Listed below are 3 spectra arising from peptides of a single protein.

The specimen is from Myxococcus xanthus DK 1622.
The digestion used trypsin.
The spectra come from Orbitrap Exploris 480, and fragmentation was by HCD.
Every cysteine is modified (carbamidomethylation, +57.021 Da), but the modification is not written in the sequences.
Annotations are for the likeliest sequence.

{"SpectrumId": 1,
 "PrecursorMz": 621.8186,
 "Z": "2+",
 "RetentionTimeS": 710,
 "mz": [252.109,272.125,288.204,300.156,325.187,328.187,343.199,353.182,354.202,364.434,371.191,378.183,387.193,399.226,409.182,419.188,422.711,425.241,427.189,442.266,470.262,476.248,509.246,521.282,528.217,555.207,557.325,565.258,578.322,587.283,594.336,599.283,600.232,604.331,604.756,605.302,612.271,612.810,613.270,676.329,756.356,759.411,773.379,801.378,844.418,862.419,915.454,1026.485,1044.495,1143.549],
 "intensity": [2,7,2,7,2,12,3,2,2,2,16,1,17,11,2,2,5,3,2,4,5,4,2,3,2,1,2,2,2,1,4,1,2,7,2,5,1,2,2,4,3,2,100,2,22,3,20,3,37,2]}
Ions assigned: 476.25 (y4) | 676.33 (y6) | 773.38 (y7) | 387.19 (y7^2+) | 844.42 (y8) | 422.71 (y8^2+) | 915.45 (y9) | 1044.50 (y10) | 328.19 (b3) | 399.23 (b4) | 470.26 (b5) | 587.28 (y5-H2O) | 756.36 (y7-NH3) | 378.18 (y7-H2O^2+) | 1026.49 (y10-H2O) | 442.27 (a5) | 612.81 (parent-H2O^2+) | 272.13 (internal EAA) | 300.16 (internal VEA) | 371.19 (internal VEAA)
First choice: VVEAAPAETEAR, 99%

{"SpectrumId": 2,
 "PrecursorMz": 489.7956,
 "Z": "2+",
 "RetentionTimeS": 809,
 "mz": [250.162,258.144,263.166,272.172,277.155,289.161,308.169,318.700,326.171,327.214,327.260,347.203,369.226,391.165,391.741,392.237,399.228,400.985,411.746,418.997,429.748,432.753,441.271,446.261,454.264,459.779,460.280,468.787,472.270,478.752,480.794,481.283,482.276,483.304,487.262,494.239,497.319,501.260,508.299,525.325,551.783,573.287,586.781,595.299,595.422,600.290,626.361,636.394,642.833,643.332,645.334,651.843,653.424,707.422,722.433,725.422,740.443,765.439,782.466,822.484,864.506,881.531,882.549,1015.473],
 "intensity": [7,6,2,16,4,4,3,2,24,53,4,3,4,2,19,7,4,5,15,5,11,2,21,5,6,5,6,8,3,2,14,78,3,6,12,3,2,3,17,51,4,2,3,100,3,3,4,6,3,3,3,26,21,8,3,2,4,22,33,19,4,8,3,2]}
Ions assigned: 272.17 (y2) | 525.33 (y4) | 263.17 (y4^2+) | 653.42 (y5) | 327.21 (y5^2+) | 782.47 (y6) | 391.74 (y6^2+) | 881.53 (y7) | 441.27 (y7^2+) | 326.17 (b3) | 454.26 (b4) | 707.42 (b6) | 508.30 (y4-NH3) | 636.39 (y5-NH3) | 318.70 (y5-NH3^2+) | 765.44 (y6-NH3) | 864.51 (y7-NH3) | 432.75 (y7-NH3^2+) | 480.79 (parent-H2O^2+) | 481.28 (parent-NH3^2+) | 258.14 (internal EK)
First choice: PVEKPRPR, 98%

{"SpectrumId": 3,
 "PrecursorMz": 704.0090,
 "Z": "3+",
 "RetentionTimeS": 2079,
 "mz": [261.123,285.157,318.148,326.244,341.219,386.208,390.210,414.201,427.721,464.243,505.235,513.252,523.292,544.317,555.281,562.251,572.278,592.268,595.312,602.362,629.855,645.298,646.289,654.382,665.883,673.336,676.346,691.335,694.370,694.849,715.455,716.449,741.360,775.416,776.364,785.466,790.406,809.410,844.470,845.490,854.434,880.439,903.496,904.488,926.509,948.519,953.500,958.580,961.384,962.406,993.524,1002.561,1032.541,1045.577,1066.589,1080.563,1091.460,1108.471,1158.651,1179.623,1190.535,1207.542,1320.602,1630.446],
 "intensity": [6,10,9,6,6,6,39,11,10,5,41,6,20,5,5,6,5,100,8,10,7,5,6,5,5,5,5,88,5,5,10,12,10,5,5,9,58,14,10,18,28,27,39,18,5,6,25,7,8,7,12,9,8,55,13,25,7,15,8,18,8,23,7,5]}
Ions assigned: 390.21 (y4) | 505.24 (y5) | 592.27 (y6) | 691.34 (y7) | 790.41 (y8) | 903.50 (y9) | 1002.56 (y10) | 285.16 (b3) | 414.20 (b4) | 646.29 (b6) | 961.38 (b9) | 1108.47 (b10) | 1207.54 (b11) | 1320.60 (b12) | 673.34 (y7-H2O)
First choice: GNLEMTGEEFVLVVSN[Deamidated]GGTR, 99%

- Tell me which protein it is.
  Uncharacterized protein (MXAN_4211, Q1D4N7).

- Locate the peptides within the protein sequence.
  PVEKPRPR (126-133), VVEAAPAETEAR (240-251), GNLEMTGEEFVLVVSNGGTR (280-299).

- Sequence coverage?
  The coverage comes to 40 of 459 residues, or 9%.